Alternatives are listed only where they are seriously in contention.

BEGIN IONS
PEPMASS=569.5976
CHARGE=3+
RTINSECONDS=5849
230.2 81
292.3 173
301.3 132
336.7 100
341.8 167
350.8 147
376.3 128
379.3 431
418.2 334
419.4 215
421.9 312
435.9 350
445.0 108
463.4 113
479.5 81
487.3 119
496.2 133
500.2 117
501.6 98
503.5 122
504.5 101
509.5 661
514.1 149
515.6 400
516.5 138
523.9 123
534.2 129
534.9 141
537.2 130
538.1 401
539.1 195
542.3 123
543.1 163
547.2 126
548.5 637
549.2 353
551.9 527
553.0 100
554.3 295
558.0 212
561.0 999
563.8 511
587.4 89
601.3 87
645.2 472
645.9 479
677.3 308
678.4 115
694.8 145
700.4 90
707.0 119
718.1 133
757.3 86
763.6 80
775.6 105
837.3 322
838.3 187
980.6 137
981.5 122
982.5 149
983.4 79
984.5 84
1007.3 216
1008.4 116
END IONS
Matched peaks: [(509.5, "b12^3+"), (563.8, "precursor-H2O^3+"), (645.2, "b10^2+"), (379.3, "b5^2+"), (515.6, "b7^2+"), (435.9, "b6^2+"), (418.2, "y3"), (837.3, "y7"), (677.3, "y6"), (1007.3, "y9"), (838.3, "y7 isotope"), (514.1, "b2"), (350.8, "b4^2+"), (694.8, "b11^2+"), (496.2, "b2-H2O"), (1008.4, "y9 isotope"), (678.4, "y6 isotope"), (700.4, "b4"), (601.3, "b3"), (757.3, "b5"), (763.6, "b12^2+")]
Proposed peptide: (tmt)-M(ox)HSVGIC(cam)GSDVHY (confidence 99%)
Matched intensity: 39%
Cleavages seen: 9 of 12
Measured neutral mass: 1705.771 Da
Specificity: one end was not made by the enzyme

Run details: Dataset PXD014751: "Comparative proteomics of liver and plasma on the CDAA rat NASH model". The sample is from Rattus norvegicus. Experimental condition: strain: Han Wistar (RjHan:WI); time: 12 weeks on diet; diet: CDAA and CSAA animals mixed in one TMT plex. Proteolysis was carried out with trypsin. Peptides were fragmented with CID and the spectra were recorded on Orbitrap Fusion Lumos. Expect fragment mass errors of up to 0.5 m/z.